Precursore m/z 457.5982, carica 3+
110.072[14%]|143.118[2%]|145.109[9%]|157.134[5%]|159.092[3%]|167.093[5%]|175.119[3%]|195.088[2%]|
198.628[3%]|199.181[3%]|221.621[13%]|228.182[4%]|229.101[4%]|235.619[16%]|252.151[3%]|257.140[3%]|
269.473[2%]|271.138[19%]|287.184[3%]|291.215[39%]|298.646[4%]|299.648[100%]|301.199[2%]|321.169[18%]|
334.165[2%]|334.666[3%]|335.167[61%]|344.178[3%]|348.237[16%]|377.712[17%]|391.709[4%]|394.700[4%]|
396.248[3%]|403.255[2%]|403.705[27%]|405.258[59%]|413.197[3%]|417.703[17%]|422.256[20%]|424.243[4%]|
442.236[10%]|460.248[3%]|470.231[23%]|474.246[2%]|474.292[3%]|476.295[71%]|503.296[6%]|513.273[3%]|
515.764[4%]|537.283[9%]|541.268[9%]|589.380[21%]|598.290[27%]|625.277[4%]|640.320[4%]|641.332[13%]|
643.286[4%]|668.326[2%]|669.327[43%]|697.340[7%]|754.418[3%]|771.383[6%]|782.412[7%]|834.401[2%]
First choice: (+144.10)-MGHAGAIIAGGK(+144.10)
Est. probability: 99%
Not ruled out: n/a
Formula: C54[13C]6H103N17[15N]2O15S | Calculated mass: 1369.7744 Da | Mass error: -1.2 ppm | Share of listed intensity explained: 71% | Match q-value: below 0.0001 | From protein: Succinate--CoA ligase [ADP/GDP-forming] subunit alpha, mitochondrial (Suclg1, Q9WUM5) | Residues: 297-308 | Species: Mus musculus | Observed mass: 1369.773 Da | Residues the ladder does not order: M1-H3
Annotated peaks:
mz,ion
291.215,y1
348.237,y2
405.258,y3
476.295,y4
589.380,y5
470.231,b3
235.619,b3 2+
541.268,b4
271.138,b4 2+
598.290,b5
299.648,b5 2+
669.327,b6
335.167,b6 2+
782.412,b7
391.709,b7 2+
442.236,a3
513.273,a4
641.332,a6
754.418,a7
167.093,internal GH-CO
195.088,internal GH
110.072,immonium H
145.109,whole tag

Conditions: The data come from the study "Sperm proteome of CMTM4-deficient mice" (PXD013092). The material is from Mus musculus. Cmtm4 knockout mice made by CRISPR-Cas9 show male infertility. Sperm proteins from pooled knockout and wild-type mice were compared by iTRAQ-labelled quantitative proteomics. Sample conditions: material: sperm; itraq mix: Cmtm4 knockout and wild type. The peptides come from proteins digested with trypsin. The peptides were measured on Q Exactive.